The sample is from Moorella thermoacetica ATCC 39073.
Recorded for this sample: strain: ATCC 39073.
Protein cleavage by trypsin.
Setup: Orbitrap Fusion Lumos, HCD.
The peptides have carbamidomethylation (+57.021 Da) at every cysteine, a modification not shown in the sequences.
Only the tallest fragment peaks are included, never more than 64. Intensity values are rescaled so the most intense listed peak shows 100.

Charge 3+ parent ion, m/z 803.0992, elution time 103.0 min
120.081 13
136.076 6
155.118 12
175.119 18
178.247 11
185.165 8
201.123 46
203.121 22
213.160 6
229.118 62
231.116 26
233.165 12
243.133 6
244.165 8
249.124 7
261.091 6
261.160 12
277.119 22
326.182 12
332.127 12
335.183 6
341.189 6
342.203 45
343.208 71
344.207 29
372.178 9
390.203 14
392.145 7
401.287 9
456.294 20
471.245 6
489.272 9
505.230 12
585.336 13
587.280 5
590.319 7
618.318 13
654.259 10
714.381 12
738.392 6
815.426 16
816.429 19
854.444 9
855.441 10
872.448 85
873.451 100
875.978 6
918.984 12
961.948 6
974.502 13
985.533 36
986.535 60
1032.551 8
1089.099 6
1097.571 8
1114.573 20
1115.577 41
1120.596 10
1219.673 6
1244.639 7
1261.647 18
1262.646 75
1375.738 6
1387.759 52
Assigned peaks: y1+ +R (175.12), y3+ +LL (401.29), y9+ (1120.60), y10+ +V (1219.67), y12+ +PA (1387.76), y17++ (918.98), y19++ +VQ (1032.55), y20++ +L (1089.10), b2+ +VM (231.12), y18-NH3++ (974.50), b7-NH3+ (738.39), a2+ (203.12), immonium Y (136.08)
Likeliest peptide: VMLVQSPAGHPAVAEQLYDLLR
Probability: 90%
Competing matches: -
PTMs: none
Formula: C108H175N29O31S
Calculated monoisotopic mass: 2406.2730 Da
Precursor error: +1.2 ppm
Share of listed intensity explained: 15%
Bond coverage: 8 of 21
Precursor neutral mass: 2406.276 Da
Likely co-fragmented peptide: DLIFEIGTEEIPAR (2+), giving b2+ (229.12), b3+ (342.20), y3+ (343.21), y4+ (456.29), b4+ (489.27), y5+ (585.34), b5+ (618.32), y6+ (714.38), y7+ (815.43), y8+ (872.45), y9+ (985.53), y10+ (1114.57), y11+ (1261.65)